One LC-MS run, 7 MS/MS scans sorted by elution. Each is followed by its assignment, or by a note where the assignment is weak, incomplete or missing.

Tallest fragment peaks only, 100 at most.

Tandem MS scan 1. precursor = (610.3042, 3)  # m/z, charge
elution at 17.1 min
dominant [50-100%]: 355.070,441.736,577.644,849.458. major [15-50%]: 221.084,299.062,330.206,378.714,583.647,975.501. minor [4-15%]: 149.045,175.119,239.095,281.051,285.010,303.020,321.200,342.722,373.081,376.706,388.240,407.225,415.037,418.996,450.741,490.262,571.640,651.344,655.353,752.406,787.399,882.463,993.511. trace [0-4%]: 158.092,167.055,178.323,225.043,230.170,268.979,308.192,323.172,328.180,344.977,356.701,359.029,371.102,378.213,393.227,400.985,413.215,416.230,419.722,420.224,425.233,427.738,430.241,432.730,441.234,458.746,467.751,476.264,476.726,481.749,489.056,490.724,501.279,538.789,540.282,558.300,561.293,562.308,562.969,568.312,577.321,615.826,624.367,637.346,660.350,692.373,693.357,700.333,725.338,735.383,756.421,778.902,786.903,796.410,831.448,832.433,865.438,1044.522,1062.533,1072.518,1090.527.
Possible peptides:
1. [+229.1629]-GTPRN[+0.9840]GS[+79.9663]PPPGAPASR | strong
Calculated mass: 1827.8832 Da
Measured neutral mass: 1827.891 Da
Fragment matches: y1-NH3+ 158.09 | y1+ 175.12 | intact tag 230.17 | b4++ 321.20 | internal PPGA 323.17 | y7++ 328.18 | y8++ 376.71 | b5++ 378.71 | b2+ 388.24 | b6++ 407.23 | y4-NH3+ 413.22 | y9-H2O++ 416.23 | internal PPPGA 420.22 | y9++ 425.23 | y4+ 430.24 | b7-H3PO4++ 441.74 | b8-H3PO4++ 490.26 | b7++ 490.72 | y5+ 501.28 | b9-H3PO4++ 538.79 | y6+ 558.30 | precursor-H3PO4+++ 577.64 | b11-H3PO4++ 615.83 | b4-NH3+ 624.37 | y7-H2O+ 637.35 | b12-H3PO4++ 651.34 | y7+ 655.35 | b12++ 700.33 | y8-NH3+ 735.38 | y8+ 752.41 | b5+ 756.42 | b15-H3PO4++ 778.90 | b6-NH3+ 796.41 | y9-H2O+ 831.45 | y9-NH3+ 832.43 | y9+ 849.46 | b7-H3PO4+ 882.46 | y11-H3PO4+ 975.50 | y12-H3PO4+ 1090.53

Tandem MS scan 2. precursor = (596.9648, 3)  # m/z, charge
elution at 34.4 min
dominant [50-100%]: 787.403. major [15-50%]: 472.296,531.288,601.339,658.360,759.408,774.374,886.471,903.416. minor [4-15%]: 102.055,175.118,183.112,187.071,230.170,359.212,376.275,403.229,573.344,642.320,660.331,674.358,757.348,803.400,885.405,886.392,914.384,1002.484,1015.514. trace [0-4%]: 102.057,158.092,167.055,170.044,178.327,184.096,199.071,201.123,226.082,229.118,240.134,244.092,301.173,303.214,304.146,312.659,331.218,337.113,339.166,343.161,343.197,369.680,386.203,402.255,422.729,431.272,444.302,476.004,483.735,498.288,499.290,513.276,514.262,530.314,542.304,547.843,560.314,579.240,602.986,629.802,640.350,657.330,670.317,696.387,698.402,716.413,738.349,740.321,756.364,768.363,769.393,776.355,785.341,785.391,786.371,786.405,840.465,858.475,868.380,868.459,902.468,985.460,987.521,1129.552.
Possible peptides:
1. [+229.1629]-ELEGEVENEQK[+100.0160]R | strong
Calculated mass: 1787.8740 Da
Measured neutral mass: 1787.873 Da
Fragment matches: E immonium 102.06 | y1-NH3+ 158.09 | y1+ 175.12 | internal EG 187.07 | internal EV-CO 201.12 | internal EN-H2O 226.08 | internal EV 229.12 | intact tag 230.17 | internal EN 244.09 | a1+ 331.22 | internal VEN 343.16 | b1+ 359.21 | y2-NH3+ 386.20 | y2+ 403.23 | a2+ 444.30 | b2+ 472.30 | y3-H2O+ 513.28 | y3-NH3+ 514.26 | y3+ 531.29 | a3+ 573.34 | b3+ 601.34 | b4-H2O+ 640.35 | y4-H2O+ 642.32 | b4+ 658.36 | y4+ 660.33 | y5-H2O+ 756.36 | y5-NH3+ 757.35 | a5+ 759.41 | b5-H2O+ 769.39 | y5+ 774.37 | b5+ 787.40 | a6+ 858.48 | b6-H2O+ 868.46 | y6-H2O+ 885.41 | y6-NH3+ 886.39 | b6+ 886.47 | y6+ 903.42 | y7-NH3+ 985.46 | a7+ 987.52 | y7+ 1002.48 | b7+ 1015.51 | b8+ 1129.55

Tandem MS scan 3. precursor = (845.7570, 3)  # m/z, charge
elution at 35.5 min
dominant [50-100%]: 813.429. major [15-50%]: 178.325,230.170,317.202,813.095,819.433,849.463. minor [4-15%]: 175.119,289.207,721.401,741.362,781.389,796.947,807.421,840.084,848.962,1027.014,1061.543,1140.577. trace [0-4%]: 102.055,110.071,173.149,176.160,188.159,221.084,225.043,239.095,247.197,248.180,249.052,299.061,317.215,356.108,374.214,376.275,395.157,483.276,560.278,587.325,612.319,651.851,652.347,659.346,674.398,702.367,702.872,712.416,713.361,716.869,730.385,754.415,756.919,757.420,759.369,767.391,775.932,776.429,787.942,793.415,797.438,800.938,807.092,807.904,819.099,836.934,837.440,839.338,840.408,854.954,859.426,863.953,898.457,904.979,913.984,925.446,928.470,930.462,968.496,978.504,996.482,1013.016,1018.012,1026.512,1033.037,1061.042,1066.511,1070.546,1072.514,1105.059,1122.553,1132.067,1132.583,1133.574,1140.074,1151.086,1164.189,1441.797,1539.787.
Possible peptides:
1. [+229.1629]-SPSQ[+0.9840]EPS[+79.9663]APGK[+229.1629]AEAVGEQAR | strong
Calculated mass: 2534.2420 Da
Measured neutral mass: 2534.249 Da
Fragment matches: E immonium 102.06 | y1+ 175.12 | intact tag 230.17 | a1+ 289.21 | b1+ 317.20 | y3+ 374.21 | b3-H2O+ 483.28 | y5+ 560.28 | b4-H2O+ 612.32 | y6+ 659.35 | internal PGK[+229.1629]AE 712.42 | y7-NH3+ 713.36 | y12++ 721.40 | y7+ 730.39 | b5-H2O+ 741.36 | b11-H3PO4++ 754.42 | y13++ 756.92 | y13++ isotope 757.42 | b5+ 759.37 | precursor-H3PO4+++ 813.10 | precursor-NH3+++ 840.08 | y8+ 859.43 | b7-H3PO4+ 925.45 | y9+ 930.46 | b8-H3PO4+ 996.48 | y19-H3PO4++ 1061.04 | b17-H2O++ 1072.51 | y12+ 1441.80

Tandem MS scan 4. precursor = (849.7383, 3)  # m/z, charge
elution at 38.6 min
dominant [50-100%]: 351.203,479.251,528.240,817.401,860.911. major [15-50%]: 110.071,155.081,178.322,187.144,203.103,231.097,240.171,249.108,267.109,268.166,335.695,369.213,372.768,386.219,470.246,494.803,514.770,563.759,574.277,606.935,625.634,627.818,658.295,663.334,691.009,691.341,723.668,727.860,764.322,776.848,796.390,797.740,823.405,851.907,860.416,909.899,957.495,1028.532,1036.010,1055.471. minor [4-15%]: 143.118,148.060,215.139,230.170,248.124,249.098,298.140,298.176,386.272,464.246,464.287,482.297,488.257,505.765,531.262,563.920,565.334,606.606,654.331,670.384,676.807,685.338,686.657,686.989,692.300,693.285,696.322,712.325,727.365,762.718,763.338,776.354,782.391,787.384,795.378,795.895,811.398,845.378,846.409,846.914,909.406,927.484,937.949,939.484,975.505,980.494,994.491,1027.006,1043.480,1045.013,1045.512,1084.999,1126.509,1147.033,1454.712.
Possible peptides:
1. [+229.1629]-RQSS[+79.9663]TADAPEAQHEPGITITE | moderate
2. [+229.1629]-RQS[+79.9663]STADAPEAQHEPGITITE | very weak
Measured neutral mass: 2546.193 Da
Fragment matches, taking the likeliest candidate: H immonium 110.07 | y1+ 148.06 | intact tag 230.17 | y2-H2O+ 231.10 | y2+ 249.11 | internal PGI 268.17 | internal APE 298.14 | b4-H3PO4++ 335.70 | internal PGIT 369.21 | b5-H3PO4++ 386.22 | b1+ 386.27 | b7-H3PO4++ 479.25 | internal PGITI 482.30 | b8-H3PO4++ 514.77 | b7++ 528.24 | b8++ 563.76 | b10-H3PO4++ 627.82 | b11-H3PO4++ 663.33 | b4-H3PO4+ 670.38 | b10++ 676.81 | internal PEAQHE 692.30 | b11++ 712.33 | b12-H3PO4++ 727.37 | b12++ 776.35 | y15-H2O++ 795.38 | b13-H3PO4++ 795.90 | b14-H3PO4++ 860.42 | b14++ 909.41 | b7-H3PO4+ 957.50 | b8-H3PO4+ 1028.53 | b7+ 1055.47 | b18-NH3++ 1085.00 | b8+ 1126.51

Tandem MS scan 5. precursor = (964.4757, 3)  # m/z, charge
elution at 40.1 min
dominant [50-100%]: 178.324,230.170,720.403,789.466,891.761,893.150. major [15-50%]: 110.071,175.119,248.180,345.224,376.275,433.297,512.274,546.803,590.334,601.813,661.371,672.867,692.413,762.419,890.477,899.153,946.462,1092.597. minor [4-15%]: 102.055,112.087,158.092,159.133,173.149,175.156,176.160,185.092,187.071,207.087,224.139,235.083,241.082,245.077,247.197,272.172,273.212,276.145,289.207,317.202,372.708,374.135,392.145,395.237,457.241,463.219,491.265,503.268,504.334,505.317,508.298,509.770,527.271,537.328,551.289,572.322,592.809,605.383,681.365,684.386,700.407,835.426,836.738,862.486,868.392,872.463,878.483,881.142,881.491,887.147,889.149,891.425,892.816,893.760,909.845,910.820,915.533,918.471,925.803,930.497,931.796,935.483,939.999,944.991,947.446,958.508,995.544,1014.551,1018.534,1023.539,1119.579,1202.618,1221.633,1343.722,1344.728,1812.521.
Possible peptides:
1. [+229.1629]-SSSVATQQTT[+79.9663]LSSIPS[+79.9663]HPSTAGK[+229.1629] picked at isotope +1 | weak
2. [+229.1629]-SSSVATQQT[+79.9663]TLSSIPS[+79.9663]HPSTAGK[+229.1629] picked at isotope +1 | very weak
3. [+229.1629]-SSSVATQQTTLS[+79.9663]SIPS[+79.9663]HPSTAGK[+229.1629] picked at isotope +1 | very weak
4. [+229.1629]-SSSVATQQTTLSS[+79.9663]IPS[+79.9663]HPSTAGK[+229.1629] picked at isotope +1 | very weak
Measured neutral mass: 2890.405 Da (M+1 peak)
Fragment matches, taking the likeliest candidate: H immonium 110.07 | intact tag 230.17 | a1+ 289.21 | b1+ 317.20 | y1+ 376.28 | y6++ 395.24 | y2+ 433.30 | b3+ 491.27 | y3+ 504.33 | y9-H3PO4++ 546.80 | b4-H2O+ 572.32 | b4+ 590.33 | y4+ 605.38 | b5+ 661.37 | y5+ 692.41 | b6+ 762.42 | y6+ 789.47 | a7+ 862.49 | b7-H2O+ 872.46 | b7+ 890.48 | y8-H3PO4+ 995.54 | b8+ 1018.53 | y9-H3PO4+ 1092.60 | b9+ 1119.58 | b10-H3PO4+ 1202.62

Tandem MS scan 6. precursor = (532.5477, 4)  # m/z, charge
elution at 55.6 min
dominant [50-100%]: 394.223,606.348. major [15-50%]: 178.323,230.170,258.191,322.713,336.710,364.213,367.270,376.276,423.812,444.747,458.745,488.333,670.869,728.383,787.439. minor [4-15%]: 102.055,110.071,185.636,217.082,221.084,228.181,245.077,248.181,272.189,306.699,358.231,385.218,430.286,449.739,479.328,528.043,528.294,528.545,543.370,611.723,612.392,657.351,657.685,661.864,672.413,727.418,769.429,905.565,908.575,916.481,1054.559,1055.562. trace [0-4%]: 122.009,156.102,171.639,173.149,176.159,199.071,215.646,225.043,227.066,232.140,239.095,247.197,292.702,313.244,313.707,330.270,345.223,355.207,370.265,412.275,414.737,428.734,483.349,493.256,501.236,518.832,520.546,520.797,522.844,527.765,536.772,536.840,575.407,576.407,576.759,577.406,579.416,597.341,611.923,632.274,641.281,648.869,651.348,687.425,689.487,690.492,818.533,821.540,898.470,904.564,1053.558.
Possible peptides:
1. [+229.1629]-K[+72.0211]LEDEC[+45.9877]SELK[+229.1629]K[+229.1629] | moderate
Measured neutral mass: 2126.162 Da
Fragment matches: E immonium 102.06 | internal SE-H2O 199.07 | b1++ 215.65 | internal SE 217.08 | internal ED-H2O 227.07 | intact tag 230.17 | internal ED 245.08 | b2++ 272.19 | b3++ 336.71 | y2++ 367.27 | y1+ 376.28 | b4-H2O++ 385.22 | b4++ 394.22 | y3++ 423.81 | b1+ 430.29 | b5-H2O++ 449.74 | b5++ 458.75 | y4-H2O++ 479.33 | y4++ 488.33 | y5-H2O++ 522.84 | precursor-H2O++++ 528.04 | precursor-NH3++++ 528.29 | precursor-NH3++++ isotope 528.55 | b2+ 543.37 | b7++ 576.76 | y6-H2O++ 597.34 | y6++ 606.35 | b8-H2O++ 632.27 | b8++ 641.28 | y7-H2O++ 661.86 | y7++ 670.87 | b3+ 672.41 | internal SELK[+229.1629] 687.43 | y8++ 728.38 | b4-H2O+ 769.43 | b4+ 787.44 | b5-H2O+ 898.47 | b5+ 916.48

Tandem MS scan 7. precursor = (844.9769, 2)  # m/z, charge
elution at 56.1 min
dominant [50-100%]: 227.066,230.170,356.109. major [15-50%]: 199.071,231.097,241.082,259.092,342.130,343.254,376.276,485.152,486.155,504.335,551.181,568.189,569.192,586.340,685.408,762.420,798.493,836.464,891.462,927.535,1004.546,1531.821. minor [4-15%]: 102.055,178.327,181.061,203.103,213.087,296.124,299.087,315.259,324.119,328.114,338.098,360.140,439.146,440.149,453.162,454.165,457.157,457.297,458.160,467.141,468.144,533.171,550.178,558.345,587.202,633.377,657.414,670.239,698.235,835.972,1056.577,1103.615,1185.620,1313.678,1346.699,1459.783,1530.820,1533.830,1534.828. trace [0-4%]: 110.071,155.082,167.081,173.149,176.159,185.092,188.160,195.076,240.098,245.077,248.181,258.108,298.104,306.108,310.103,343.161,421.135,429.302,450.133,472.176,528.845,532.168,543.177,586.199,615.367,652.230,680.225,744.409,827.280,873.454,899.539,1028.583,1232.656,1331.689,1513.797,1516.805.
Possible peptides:
1. [+229.1629]-LNQ[+0.9840]VLEEEQK[+229.1629] | very strong
Calculated mass: 1687.9398 Da
Measured neutral mass: 1687.939 Da
Fragment matches: E immonium 102.06 | intact tag 230.17 | a1+ 315.26 | internal NQ[+0.9840]V 343.16 | b1+ 343.25 | y1+ 376.28 | a2+ 429.30 | b2+ 457.30 | y2+ 504.34 | a3+ 558.35 | b3+ 586.34 | y3-H2O+ 615.37 | y3+ 633.38 | a4+ 657.41 | b4+ 685.41 | y4-H2O+ 744.41 | y4+ 762.42 | b5+ 798.49 | precursor-H2O++ 835.97 | precursor-NH3++ 836.46 | y5-H2O+ 873.45 | y5+ 891.46 | a6+ 899.54 | b6+ 927.54 | y6+ 1004.55 | a7+ 1028.58 | b7+ 1056.58 | y7+ 1103.62 | b8+ 1185.62 | y8+ 1232.66 | b9+ 1313.68 | y9+ 1346.70

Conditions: The sample originates from Mus musculus. Sample details: strain: C57BL/6J; material: quadriceps muscle; extract: TiO2 phosphopeptide enrichment (acetyl-lysine flow-through); sex: male; mixed groups: young, aged, aged + Corylin, pooled reference. Proteolytic enzyme: trypsin. The instrument used was Orbitrap Fusion Lumos.